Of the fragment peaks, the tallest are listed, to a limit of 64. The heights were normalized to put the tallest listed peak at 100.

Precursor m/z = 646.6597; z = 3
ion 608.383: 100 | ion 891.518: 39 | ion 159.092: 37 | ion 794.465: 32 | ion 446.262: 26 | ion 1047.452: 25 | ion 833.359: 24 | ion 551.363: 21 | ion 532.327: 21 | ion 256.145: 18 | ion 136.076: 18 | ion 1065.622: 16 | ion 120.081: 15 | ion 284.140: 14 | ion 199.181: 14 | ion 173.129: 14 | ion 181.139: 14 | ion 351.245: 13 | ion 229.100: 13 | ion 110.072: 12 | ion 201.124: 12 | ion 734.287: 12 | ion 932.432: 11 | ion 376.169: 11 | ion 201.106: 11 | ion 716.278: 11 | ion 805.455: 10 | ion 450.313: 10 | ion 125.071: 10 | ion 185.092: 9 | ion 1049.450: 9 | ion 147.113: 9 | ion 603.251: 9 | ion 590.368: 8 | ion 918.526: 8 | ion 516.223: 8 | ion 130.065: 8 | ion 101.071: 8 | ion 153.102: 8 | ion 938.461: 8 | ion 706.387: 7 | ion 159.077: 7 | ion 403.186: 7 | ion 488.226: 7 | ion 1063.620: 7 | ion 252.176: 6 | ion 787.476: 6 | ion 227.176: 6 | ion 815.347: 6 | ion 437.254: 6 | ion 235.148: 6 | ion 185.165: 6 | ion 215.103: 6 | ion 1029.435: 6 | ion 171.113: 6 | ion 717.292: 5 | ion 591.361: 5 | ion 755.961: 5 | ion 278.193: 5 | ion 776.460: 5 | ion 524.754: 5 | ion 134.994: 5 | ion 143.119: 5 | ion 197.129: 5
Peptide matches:
- ASYGHSMVVDPWGTVVAR[Label:13C(6)] [99%]
PTMs: a heavy SILAC label on R18
Calculated monoisotopic mass: 1936.9561 Da
Error: +0.6 ppm
Explained intensity: 69%
Bond coverage: 14 of 17
Organism: Homo sapiens
Ions assigned: y_1 181.139 | y_2 252.176 | y_3 351.245 | y_4 450.313 | y_5 551.363 | y_6 608.383 | y_7 794.465 | y_8 891.518 | y_8++ 446.262 | b_2 159.077 | b_5 516.223 | b_6 603.251 | b_7 734.287 | b_8 833.359 | b_9 932.432 | b_10 1047.452 | y_2-NH3 235.148 | y_6-H2O 590.368 | y_6-NH3 591.361 | y_7-H2O 776.460 | y_8-H2O++ 437.254 | b_7-H2O 716.278 | b_8-H2O 815.347 | b_10-H2O 1029.435 | a_5 488.226 | internal VA-CO 143.119 | internal VA 171.113 | internal TV-CO 173.129 | internal TV 201.124 | internal VD 215.103 | internal PW-CO 256.145 | internal PW 284.140 | imm H 110.072 | imm Y 136.076 | imm W 159.092

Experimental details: Species of origin: Homo sapiens. Conditions of this sample: strain: SNU-1; material: cells; health: stomach cancer; fraction: fraction 7. The enzyme used for digestion was trypsin. Mass spectrometer: Q Exactive. Fragmentation method: HCD.